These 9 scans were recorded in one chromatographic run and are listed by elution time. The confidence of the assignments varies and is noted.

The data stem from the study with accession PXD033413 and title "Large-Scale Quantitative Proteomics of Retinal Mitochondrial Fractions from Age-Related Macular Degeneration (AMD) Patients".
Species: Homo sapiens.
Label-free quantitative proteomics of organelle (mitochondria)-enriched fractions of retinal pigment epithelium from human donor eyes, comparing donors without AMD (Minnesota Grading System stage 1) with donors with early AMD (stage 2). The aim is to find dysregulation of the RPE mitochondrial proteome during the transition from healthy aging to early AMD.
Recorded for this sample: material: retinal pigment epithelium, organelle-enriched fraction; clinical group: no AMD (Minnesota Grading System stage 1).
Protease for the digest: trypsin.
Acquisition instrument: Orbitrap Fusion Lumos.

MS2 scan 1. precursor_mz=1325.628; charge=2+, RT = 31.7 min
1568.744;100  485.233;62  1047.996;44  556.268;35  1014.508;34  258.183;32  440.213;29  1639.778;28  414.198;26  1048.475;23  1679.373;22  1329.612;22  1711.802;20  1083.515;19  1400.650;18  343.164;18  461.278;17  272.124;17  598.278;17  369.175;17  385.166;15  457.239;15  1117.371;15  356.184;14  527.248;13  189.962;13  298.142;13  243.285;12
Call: AAEAAAAPAESAAPAAGEEPSKEE[Methyl]GEPK
P(correct): 10%
Close rivals: AAEAAAAPAESAAPAAGEEPSKE[Methyl]EGEPK, probability 10%; AAEAAAAPAESAAPAAGEEPSKEEGE[Methyl]PK, probability 10%; AAEAAAAPAESAAPAAGEEPSKEEGEPK[Methyl], probability 5%
Identified fragments for the first candidate:
* 1568.744 = y15
* 485.233 = b6
* 1047.996 = y21++
* 556.268 = b7
* 1014.508 = y9
* 1639.778 = y16
* 414.198 = b5
* 1329.612 = y12
* 1083.515 = y22++
* 1400.650 = y13
* 343.164 = b4
* 272.124 = b3
* 369.175 = int(APAE)
* 457.239 = a6
* 356.184 = y3-NH3
* 527.248 = int(PAESAA)
* 298.142 = int(PAE)

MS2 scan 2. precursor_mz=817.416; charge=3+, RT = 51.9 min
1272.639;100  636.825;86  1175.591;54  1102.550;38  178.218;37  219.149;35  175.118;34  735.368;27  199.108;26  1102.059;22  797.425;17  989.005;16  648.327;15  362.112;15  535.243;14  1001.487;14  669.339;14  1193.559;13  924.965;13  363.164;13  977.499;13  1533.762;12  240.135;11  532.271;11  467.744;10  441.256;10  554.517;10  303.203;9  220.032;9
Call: FVPEKSDIDLLEEHKHELDR via the M+1 peak
P(correct): 90%
Bond coverage: 8 of 19
Identified fragments:
* 219.149 = a2
* 175.118 = y1
* 1102.059 = y18++
* 797.425 = y6
* 989.005 = y16++
* 924.965 = y15++
* 1533.762 = y12
* 532.271 = y4
* 467.744 = y7++

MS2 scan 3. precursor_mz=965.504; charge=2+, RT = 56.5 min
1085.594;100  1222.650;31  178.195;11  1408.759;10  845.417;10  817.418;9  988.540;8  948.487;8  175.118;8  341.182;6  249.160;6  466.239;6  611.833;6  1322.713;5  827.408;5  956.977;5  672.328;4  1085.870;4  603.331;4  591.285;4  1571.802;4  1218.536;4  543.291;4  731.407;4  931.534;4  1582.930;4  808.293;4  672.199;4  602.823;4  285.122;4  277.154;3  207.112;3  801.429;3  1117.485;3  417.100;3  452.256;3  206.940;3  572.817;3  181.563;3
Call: GVTTYSVHPGTVQSELVR
P(correct): 90%
Bond coverage: 8 of 17
Peptide ends: one end was not made by the enzyme
Identified fragments:
* 1085.594 = y10
* 1222.650 = y11
* 1408.759 = y13
* 845.417 = b8
* 817.418 = a8
* 988.540 = y9
* 175.118 = y1
* 341.182 = b4-H2O
* 611.833 = y11++
* 827.408 = b8-H2O
* 956.977 = parent-NH3++
* 591.285 = b6-H2O
* 1571.802 = y14
* 543.291 = y10++
* 731.407 = y6
* 931.534 = y8
* 602.823 = y11-H2O++

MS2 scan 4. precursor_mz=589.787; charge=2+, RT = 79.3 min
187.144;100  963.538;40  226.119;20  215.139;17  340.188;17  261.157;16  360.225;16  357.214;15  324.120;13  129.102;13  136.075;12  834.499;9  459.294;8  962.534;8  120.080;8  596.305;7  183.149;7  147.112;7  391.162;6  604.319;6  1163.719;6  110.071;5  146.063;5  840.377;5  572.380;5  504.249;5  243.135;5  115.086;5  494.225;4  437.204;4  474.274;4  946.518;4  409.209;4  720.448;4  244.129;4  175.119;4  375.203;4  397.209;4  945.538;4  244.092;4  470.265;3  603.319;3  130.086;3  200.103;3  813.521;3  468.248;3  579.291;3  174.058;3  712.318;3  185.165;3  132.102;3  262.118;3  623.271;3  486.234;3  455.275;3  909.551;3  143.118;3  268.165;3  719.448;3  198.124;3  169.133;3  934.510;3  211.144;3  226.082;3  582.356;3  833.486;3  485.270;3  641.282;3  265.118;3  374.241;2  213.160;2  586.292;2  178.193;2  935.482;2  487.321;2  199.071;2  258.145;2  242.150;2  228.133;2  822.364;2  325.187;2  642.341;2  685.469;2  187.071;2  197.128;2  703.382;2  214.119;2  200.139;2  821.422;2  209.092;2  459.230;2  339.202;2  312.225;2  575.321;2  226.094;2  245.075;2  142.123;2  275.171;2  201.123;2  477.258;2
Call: none found

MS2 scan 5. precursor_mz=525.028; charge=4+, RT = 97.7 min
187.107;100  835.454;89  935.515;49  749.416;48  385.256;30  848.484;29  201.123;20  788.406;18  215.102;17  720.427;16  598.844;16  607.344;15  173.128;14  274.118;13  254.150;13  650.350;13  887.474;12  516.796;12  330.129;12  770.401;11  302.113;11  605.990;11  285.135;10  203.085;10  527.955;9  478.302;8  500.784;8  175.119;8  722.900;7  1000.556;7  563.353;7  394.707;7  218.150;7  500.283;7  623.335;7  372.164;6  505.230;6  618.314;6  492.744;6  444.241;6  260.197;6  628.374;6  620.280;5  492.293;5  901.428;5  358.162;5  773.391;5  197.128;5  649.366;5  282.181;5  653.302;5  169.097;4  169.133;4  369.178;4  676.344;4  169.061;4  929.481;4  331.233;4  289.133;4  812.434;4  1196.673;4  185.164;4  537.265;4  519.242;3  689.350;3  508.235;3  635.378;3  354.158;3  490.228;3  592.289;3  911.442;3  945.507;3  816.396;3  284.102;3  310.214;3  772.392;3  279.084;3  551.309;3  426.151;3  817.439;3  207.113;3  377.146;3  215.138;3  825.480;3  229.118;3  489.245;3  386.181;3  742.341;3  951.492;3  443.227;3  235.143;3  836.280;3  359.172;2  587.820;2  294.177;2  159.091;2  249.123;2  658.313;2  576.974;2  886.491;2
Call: [Glu->pyro-Glu]-EGISFHFTPVLVC[Carbamidomethyl]KDPIR
P(correct): 70%
Identified fragments:
* 385.256 = y3
* 788.406 = y6
* 598.844 = y10++
* 254.150 = a3
* 887.474 = y7
* 770.401 = y6-H2O
* 605.990 = y15+++
* 527.955 = y13+++
* 500.784 = y8++
* 175.119 = y1
* 722.900 = y12++
* 1000.556 = y8
* 394.707 = y6++
* 500.283 = y4
* 372.164 = int(SFH)
* 444.241 = y7++
* 628.374 = y5
* 901.428 = b8
* 649.366 = y11++
* 653.302 = b6
* 369.178 = b4
* 169.061 = b2
* 1196.673 = y10
* 354.158 = int(SFH-H2O)
* 310.214 = int(PVL)
* 386.181 = int(HFT)
* 576.974 = y14+++

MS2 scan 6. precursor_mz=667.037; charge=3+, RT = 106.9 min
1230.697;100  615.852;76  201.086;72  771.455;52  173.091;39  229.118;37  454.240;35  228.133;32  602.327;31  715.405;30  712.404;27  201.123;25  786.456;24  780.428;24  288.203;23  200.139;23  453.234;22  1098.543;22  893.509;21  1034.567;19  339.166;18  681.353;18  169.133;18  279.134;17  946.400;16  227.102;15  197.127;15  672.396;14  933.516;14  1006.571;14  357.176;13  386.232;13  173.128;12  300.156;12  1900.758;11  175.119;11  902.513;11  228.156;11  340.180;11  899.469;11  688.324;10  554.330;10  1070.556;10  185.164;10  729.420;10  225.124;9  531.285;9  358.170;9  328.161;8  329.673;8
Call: AEVEINIPVTFH[Carbamidomethyl]GLFKK
P(correct): 60%
Close rivals: AEVEINIPVTFHGLFK[Carbamidomethyl]K, probability 10%
Identified fragments for the first candidate:
* 1230.697 = y10
* 615.852 = y10++
* 201.086 = b2
* 173.091 = a2
* 786.456 = y6
* 780.428 = b14-H2O++
* 1034.567 = y8
* 339.166 = int(EIN-H2O)
* 672.396 = y11++
* 933.516 = y7
* 357.176 = int(EIN)
* 300.156 = b3
* 729.420 = y12++

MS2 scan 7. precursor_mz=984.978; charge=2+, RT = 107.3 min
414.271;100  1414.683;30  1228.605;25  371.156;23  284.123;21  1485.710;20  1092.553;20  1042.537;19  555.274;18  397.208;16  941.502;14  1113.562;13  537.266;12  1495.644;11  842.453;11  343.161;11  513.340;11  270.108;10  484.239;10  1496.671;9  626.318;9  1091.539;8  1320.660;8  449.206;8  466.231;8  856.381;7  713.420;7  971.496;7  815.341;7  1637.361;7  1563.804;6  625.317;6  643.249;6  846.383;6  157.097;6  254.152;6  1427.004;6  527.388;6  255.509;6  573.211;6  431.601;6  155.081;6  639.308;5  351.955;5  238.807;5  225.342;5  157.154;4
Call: unidentified

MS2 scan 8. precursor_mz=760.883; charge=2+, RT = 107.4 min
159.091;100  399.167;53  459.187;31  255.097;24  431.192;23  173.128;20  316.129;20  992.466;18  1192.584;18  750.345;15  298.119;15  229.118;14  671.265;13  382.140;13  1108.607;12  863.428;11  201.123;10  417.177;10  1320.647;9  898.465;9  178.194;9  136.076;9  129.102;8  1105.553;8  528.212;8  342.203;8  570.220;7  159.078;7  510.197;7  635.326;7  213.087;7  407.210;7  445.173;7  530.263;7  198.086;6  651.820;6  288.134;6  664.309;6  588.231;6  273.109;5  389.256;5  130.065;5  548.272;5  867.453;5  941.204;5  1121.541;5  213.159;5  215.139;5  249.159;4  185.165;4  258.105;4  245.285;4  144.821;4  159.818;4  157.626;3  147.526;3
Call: TVQSLEIDLDSMR[Methyl]
P(correct): 75%
Close rivals: TVQSLEIDLD[Methyl]SMR, probability 10%
Identified fragments for the first candidate:
* 173.128 = a2
* 992.466 = y8
* 1192.584 = y10
* 750.345 = y6
* 863.428 = y7
* 201.123 = b2
* 1320.647 = y11
* 1105.553 = y9
* 635.326 = y5
* 407.210 = y3
* 651.820 = y11-H2O++

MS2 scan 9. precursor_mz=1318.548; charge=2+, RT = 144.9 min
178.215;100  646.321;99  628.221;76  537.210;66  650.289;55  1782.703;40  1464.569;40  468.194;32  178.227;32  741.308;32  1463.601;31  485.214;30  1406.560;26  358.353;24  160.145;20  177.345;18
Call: C[Carbamidomethyl]PIN[Ammonia-loss]C[Carbamidomethyl]LLGDFGPWSDC[Carbamidomethyl]DPC[Carbamidomethyl]IEK
P(correct): 35%
Identified fragments:
* 646.321 = y5
* 628.221 = b5
* 1782.703 = y15
* 468.194 = b4
* 741.308 = b6
* 1463.601 = y12
* 1406.560 = y11